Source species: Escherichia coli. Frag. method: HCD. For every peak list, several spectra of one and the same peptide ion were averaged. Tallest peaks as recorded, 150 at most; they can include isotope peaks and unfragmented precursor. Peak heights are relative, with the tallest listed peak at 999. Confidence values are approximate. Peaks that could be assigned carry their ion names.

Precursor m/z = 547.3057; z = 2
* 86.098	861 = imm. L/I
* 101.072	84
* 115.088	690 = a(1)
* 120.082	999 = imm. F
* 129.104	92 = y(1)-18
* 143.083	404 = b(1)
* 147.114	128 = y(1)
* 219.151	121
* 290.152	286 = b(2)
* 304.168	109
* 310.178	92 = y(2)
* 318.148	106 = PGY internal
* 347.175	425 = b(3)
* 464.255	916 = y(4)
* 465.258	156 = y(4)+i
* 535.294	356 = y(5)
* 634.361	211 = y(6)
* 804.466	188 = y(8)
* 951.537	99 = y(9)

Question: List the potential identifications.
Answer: [Carbamyl]-VFGLVAPGYK
Assignment confidence: 0.99

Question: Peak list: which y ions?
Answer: y1, y2, y4, y5, y6, y8 and y9.

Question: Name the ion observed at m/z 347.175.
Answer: The peak at m/z 347.175 is b(3): the first 3 residues (VFG), charge 1+.

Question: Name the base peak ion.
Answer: m/z 120.082 = imm. F; the immonium ion of phenylalanine.

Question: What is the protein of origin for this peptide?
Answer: Nitrite reductase (NADH) large subunit (nirB, P08201), residues 289 to 298.